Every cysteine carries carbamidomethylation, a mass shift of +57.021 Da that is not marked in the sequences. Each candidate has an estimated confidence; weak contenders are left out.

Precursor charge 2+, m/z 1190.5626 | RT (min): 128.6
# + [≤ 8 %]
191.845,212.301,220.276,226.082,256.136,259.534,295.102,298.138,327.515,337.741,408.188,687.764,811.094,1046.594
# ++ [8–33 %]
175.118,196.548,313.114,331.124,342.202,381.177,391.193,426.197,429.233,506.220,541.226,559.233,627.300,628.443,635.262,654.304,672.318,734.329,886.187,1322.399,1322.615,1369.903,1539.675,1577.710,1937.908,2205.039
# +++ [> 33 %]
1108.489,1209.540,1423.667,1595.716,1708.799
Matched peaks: 175.12 y1, 226.08 b2-18, 313.11 b3-18, 331.12 b3, 342.20 internal IDI, 391.19 y3, 426.20 b4-18, 429.23 internal SIDI, 506.22 y4, 541.23 b5-18, 559.23 b5, 635.26 y5, 654.30 b6-18, 672.32 b6, 734.33 y6, 1108.49 y9, 1209.54 y10, 1322.62 y11, 1423.67 y12, 1577.71 y14-18, 1595.72 y14, 1708.80 y15
What it could be: {"ENSIDILGDTITPYNVEDSER": 0.99}
PTMs: none | Calculated monoisotopic mass: 2379.1078 Da | Mass error: +1.2 ppm | Matched intensity: 73% | Backbone bonds with an ion: 13 of 20 | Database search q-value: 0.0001 | Species: Sparus aurata | Residues the ladder does not order: E1-S3, I4-D5, G8-D9, P13-N15, S19-E20

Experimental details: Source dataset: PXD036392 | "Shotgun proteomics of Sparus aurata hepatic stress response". The sample was prepared from Sparus aurata. Sample details: material: liver; trial: overcrowding; time: 54 days. Proteins were subjected to digestion with trypsin. The mass spectrometer used for acquisition was Q Exactive.